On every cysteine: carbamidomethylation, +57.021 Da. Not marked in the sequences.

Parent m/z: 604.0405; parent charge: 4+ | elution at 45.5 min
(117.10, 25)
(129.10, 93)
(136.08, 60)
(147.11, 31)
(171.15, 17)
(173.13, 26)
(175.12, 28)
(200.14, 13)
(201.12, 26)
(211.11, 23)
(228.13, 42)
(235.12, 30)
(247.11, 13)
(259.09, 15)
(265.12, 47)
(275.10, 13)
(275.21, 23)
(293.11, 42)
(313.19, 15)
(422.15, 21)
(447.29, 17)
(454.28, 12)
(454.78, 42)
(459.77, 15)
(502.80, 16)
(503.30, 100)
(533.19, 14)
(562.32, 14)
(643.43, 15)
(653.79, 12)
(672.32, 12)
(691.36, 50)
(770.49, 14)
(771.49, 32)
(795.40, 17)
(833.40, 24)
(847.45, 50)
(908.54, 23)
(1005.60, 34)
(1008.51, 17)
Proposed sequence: VQYEEVAEKDDLM(+15.99)GVEDTAKK (prob. 90%)
Chemical formula: C102H165N25O40S; Calculated mass: 2412.1366 Da; Mass error: -1.5 ppm; Share of listed intensity explained: 42%; Bond coverage: 9 of 20; Protein match: Vacuolar protein sorting-associated protein 52 homolog (VPS52, Q8N1B4); Position in protein: 310-330; Precursor neutral mass: 2412.133 Da; Stretches of unproven order: V1-Q2, Y3-V6, A7-D11, L12-M13, G14-V15, T18-A19
Matched peaks:
ion	m/z
y1	147.11
y2	275.21
y4	447.29
y5	562.32
y6	691.36
y8	847.45
y15++	833.40
b2	228.13
b11++	653.79
y1-H2O	129.10
b2-NH3	211.11
a2	200.14
int YEE	422.15
immonium Y	136.08

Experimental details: The sample was sourced from Homo sapiens. The peptides come from proteins digested with trypsin. Precursors were fragmented using HCD.